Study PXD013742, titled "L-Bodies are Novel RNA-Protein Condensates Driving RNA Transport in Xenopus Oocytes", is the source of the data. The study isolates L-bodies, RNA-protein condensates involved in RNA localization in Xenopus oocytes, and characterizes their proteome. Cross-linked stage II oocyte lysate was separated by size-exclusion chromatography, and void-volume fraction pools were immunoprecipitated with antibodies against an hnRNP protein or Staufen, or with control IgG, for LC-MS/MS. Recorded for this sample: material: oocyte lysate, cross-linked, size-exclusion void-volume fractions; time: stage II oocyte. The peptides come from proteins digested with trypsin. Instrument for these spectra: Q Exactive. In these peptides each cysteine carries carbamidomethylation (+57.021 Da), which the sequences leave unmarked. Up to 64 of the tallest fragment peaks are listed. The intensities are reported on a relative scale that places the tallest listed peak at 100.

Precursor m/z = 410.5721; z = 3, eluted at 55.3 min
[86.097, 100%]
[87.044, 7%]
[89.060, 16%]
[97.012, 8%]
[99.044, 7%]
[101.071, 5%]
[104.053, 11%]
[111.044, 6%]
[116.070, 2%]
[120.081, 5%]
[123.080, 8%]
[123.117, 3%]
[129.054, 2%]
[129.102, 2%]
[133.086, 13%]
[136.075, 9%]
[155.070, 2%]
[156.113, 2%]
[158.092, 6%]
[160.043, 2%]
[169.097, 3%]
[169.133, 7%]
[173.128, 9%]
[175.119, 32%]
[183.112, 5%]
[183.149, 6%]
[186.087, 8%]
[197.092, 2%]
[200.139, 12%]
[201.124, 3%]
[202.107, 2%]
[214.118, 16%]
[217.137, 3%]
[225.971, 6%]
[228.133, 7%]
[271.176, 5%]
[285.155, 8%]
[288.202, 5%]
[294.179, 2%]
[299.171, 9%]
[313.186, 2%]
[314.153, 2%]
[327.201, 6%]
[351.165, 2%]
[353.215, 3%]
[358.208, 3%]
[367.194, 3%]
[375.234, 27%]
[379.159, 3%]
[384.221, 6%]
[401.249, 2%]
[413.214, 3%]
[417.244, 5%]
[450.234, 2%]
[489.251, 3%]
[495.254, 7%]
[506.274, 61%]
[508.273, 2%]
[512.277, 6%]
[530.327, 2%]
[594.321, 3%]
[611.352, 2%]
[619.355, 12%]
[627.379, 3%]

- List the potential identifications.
  VNIGQVIMSIR (99%)

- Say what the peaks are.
  L/I immonium 86.097 | Q immonium 101.071 | M immonium 104.053 | y1-NH3 158.092 | internal SI-CO 173.128 | y1 175.119 | internal SI-H2O 183.112 | internal GQ 186.087 | b2-NH3 197.092 | internal NI-CO 200.139 | internal SI 201.124 | b2 214.118 | internal NI 228.133 | y2-NH3 271.176 | internal NIG 285.155 | y2 288.202 | internal IGQ 299.171 | b3 327.201 | y3-NH3 358.208 | b4-NH3 367.194 | y3 375.234 | b4 384.221 | internal NIGQ 413.214 | y4-NH3 489.251 | b5-NH3 495.254 | y4 506.274 | b5 512.277 | b6-NH3 594.321 | b6 611.352 | y5 619.355

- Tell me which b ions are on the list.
  b2, b3, b4, b5 and b6.

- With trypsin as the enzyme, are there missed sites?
  None present.